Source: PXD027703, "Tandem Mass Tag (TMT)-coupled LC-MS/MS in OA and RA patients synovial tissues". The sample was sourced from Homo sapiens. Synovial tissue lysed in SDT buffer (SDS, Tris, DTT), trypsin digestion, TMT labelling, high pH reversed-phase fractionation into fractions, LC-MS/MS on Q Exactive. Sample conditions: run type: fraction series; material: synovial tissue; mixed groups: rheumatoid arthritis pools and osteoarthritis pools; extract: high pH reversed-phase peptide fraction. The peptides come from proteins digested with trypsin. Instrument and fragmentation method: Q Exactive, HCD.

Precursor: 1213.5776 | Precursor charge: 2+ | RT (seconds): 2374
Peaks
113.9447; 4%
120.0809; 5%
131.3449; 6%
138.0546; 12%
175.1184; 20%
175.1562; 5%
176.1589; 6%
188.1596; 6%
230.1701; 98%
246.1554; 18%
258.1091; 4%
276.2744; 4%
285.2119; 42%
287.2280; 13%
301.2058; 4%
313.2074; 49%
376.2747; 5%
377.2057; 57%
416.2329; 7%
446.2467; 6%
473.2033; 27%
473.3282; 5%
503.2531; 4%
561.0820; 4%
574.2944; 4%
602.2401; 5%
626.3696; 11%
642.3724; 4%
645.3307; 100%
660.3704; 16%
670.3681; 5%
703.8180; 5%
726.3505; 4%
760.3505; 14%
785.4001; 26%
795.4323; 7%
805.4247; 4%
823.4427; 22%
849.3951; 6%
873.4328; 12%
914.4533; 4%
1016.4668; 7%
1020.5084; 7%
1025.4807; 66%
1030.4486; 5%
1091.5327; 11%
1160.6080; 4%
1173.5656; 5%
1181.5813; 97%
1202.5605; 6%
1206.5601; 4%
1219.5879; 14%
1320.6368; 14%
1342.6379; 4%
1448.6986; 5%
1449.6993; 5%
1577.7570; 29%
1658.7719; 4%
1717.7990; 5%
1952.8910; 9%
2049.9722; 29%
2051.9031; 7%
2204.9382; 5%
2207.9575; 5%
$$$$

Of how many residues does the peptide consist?
Its length is 19 residues.

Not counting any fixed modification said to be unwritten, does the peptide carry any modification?
Yes. Present: a TMT 6/10/11-plex tag on the N-terminus and oxidation on M1.

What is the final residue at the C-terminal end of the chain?
R, that is, arginine.

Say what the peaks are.
imm(F): 120.0809
y1: 175.1184
cleaved tag: 230.1701
y2: 246.1554
internal EQ: 258.1091
b1: 377.2057
internal PPYD: 473.2033
y4: 503.2531
y5: 574.2944
internal PPYDE: 602.2401
y6: 645.3307
y7: 760.3505
b5-64: 785.4001
b5: 849.3951
y8: 873.4328
y18-18^2: 1016.4668
y9: 1020.5084
y18^2: 1025.4807
y10: 1091.5327
precursor-64^2: 1181.5813
y11-17: 1202.5605
y11: 1219.5879
y12: 1320.6368
b10-64: 1342.6379
y13: 1448.6986
y13 isotope: 1449.6993
y14: 1577.7570
y17: 1952.8910
y18: 2049.9722

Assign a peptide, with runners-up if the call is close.
(tmt)-M(ox)PPYDEQTQAFIDAAQEAR
Confidence: 99%

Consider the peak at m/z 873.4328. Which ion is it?
mz=873.4328; ion=y8; description=the last 8 residues (IDAAQEAR), charge 1+

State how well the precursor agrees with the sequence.
Error in ppm: -0.7 (calculated m/z 1213.5784).